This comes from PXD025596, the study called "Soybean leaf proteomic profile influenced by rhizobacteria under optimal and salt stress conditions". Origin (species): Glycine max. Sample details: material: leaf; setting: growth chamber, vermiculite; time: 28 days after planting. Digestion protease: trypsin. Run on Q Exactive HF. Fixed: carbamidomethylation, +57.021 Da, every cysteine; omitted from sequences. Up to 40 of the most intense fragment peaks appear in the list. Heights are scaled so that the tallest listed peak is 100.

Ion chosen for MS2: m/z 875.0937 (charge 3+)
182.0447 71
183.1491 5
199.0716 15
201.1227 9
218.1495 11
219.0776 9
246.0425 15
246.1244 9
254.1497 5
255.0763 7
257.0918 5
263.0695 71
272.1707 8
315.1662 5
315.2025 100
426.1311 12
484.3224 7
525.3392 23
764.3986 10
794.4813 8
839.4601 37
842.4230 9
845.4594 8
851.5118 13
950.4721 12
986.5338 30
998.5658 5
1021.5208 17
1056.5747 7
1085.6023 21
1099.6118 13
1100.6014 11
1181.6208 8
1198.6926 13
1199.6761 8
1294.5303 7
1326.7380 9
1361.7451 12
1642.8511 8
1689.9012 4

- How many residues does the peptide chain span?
  It has 25 residues.

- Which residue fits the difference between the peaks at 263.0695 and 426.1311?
  The residue mass of tyrosine (Y) is 163.0633, which matches the gap of 163.0616.

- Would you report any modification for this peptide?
  Yes: oxidation on M2.

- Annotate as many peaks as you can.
  218.1495 → y2
315.2025 → y3
525.3392 → y5
794.4813 → y8
851.5118 → y9
998.5658 → y10
1085.6023 → y11
1198.6926 → y12
1361.7451 → y13
1642.8511 → y16
263.0695 → b2
426.1311 → b3
201.1227 → y2-NH3
199.0716 → b2-CH4SO
315.1662 → AVSG internal

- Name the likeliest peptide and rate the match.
    DM(+15.99)YSALNAVSGHYISFGPTAPIPAK (strong)